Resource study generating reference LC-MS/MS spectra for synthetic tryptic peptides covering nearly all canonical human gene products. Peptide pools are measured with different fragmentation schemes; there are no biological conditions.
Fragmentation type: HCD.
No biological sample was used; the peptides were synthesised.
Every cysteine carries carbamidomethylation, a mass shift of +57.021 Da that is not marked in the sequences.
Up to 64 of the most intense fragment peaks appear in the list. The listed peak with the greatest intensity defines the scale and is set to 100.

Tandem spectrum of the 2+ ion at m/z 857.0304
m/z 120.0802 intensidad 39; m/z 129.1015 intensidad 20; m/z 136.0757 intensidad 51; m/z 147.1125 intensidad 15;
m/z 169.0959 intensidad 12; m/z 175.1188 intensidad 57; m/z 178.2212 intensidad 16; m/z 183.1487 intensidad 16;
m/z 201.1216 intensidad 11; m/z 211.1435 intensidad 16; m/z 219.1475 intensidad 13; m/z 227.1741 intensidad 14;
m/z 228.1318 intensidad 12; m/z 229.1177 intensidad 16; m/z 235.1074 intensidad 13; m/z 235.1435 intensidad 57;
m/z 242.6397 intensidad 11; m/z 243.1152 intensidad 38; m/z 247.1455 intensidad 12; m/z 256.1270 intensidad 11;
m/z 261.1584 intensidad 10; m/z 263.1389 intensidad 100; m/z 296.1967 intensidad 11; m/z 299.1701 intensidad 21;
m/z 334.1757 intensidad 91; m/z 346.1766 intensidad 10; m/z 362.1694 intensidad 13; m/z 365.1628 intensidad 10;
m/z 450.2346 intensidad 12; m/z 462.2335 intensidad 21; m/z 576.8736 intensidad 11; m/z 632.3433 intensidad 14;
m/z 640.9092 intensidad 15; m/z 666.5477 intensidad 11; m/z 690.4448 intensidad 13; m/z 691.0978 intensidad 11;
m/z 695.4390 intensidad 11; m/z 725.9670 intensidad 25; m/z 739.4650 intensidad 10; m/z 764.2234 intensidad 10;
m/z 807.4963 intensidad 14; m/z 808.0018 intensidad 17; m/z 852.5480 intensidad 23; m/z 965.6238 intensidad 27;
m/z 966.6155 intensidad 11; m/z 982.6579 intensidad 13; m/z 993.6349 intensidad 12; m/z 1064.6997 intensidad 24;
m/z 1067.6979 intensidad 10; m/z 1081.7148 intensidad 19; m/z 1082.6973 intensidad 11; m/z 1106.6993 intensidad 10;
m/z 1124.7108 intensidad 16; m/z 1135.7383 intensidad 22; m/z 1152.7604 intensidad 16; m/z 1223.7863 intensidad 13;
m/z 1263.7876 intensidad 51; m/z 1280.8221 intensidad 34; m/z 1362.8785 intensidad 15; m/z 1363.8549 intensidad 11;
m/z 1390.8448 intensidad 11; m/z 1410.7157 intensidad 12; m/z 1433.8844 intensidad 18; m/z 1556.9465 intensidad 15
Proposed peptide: VYAVGAAVILAQLLRR (prob. 0.99)
Modifications: none
Monoisotopic mass: 1712.0461 Da
Error: +0.1 ppm
Matched intensity: 62%
Cleavages seen: 9 of 15
Neutral mass: 1712.046 Da
Order not shown by the fragments: I9-R15
Ions assigned:
- Y immonium, 136.0757
- y1+, 175.1188
- internal-IL, 227.1741
- internal-AVG, 228.1318
- internal-YA, 235.1074
- a2+, 235.1435
- b2+, 263.1389
- internal-AVGA, 299.1701
- b3+, 334.1757
- y10++, 576.8736
- b7+, 632.3433
- y12++, 640.9092
- y13++, 690.4448
- y14++, 725.9670
- y6-NH3+, 739.4650
- y15++, 807.4963
- y15++ iso1, 808.0018
- y7-NH3+, 852.5480
- y8-NH3+, 965.6238
- y8+, 982.6579
- y9-NH3+, 1064.6997
- y9+, 1081.7148
- y10-NH3+, 1135.7383
- y10+, 1152.7604
- y11+, 1223.7863
- y12-NH3+, 1263.7876
- y12+, 1280.8221
- y13-NH3+, 1362.8785
- y14-NH3+, 1433.8844